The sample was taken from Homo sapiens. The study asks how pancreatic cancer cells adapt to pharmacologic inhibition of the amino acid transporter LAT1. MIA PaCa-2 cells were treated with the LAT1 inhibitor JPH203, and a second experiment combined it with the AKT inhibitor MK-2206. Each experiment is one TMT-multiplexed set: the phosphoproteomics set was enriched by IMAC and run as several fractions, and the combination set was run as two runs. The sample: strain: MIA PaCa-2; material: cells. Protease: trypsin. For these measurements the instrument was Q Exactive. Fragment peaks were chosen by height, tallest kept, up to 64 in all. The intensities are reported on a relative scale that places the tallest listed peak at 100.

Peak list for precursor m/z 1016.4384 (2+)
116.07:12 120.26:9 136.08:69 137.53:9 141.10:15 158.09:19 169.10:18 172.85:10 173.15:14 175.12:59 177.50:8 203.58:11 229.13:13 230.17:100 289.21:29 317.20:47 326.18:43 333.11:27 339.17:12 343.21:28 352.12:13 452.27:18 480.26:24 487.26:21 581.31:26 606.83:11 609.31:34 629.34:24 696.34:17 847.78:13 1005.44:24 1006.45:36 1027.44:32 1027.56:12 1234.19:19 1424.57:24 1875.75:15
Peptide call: [TMT6plex]-SYESSEDC[Carbamidomethyl]SEAAGSPAR
Confidence in the match: confident, 99%
Alternatives: none
Mods: a TMT 6/10/11-plex tag on the N-terminus and carbamidomethylation on C8 | Elemental formula: C78[13C]4H127N22[15N]O35S | Mass error: -3.3 ppm | Bonds covered: 9 of 16 | Neutral mass: 2030.862 Da | Order not fixed by the main ion series: S5-D7, C8-E10, G13-S14, P15-A16
Peaks accounted for:
| m/z | ion |
|---|---|
| 136.08 | Imm-Y |
| 141.10 | int(PA-CO) |
| 158.09 | y1-NH3 |
| 169.10 | int(PA) |
| 175.12 | y1 |
| 229.13 | y2-NH3 |
| 230.17 | whole tag |
| 289.21 | a1 |
| 317.20 | b1 |
| 326.18 | y3-NH3 |
| 343.21 | y3 |
| 452.27 | a2 |
| 480.26 | b2 |
| 487.26 | y5 |
| 581.31 | a3 |
| 609.31 | b3 |
| 629.34 | y7 |
| 696.34 | b4 |
| 1005.44 | y10 |
| 1027.44 | b7 |